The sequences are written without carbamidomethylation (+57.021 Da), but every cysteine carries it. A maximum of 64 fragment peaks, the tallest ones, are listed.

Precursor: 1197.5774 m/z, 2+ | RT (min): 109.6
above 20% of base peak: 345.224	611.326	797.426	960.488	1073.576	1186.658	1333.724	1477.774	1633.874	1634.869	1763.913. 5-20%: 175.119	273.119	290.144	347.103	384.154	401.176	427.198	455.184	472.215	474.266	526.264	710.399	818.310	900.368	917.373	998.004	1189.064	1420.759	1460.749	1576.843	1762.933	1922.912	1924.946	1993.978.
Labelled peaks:
y1 +R: 175.119
y3 +GI: 345.224
y4 +E: 474.266
y5 +H: 611.326
y6 +V: 710.399
y7 +S: 797.426
y8 +Y: 960.488
y9 +L: 1073.576
y10 +L: 1186.658
y11 +F: 1333.724
y12 +S: 1420.759
y13 +G: 1477.774
y14 +V: 1576.843
y15 +G: 1633.874
y18 +ACE: 1993.978
b3 +SGQ: 273.119
b4 +Q: 401.176
b5 +A: 472.215
b8 +CEG: 818.310
b9 +V: 917.373
y13-17: 1460.749
b4-17: 384.154
b5-17: 455.184
precursor-17^2: 1189.064
int. CEG: 347.103
y15 13C: 1634.869
Peptide call: SGQQACEGVGSFLLYSVHEGIR
Certainty: 0.99
Formula: C103H160N30O34S
Monoisotopic mass: 2393.1434 Da
Error: -1.3 ppm
Backbone bonds with an ion: 17 of 21
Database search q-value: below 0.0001
Species: Homo sapiens
Observed mass: 2393.140 Da

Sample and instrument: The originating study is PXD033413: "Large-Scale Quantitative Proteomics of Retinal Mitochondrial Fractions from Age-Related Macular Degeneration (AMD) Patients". The sample originates from Homo sapiens. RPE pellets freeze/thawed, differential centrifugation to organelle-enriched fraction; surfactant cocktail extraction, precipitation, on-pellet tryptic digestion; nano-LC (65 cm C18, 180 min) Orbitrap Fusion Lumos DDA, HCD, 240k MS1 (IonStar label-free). Conditions of this sample: material: retinal pigment epithelium, organelle-enriched fraction; clinical group: no AMD (Minnesota Grading System stage 1). Digested with trypsin. Data were collected on Orbitrap Fusion Lumos.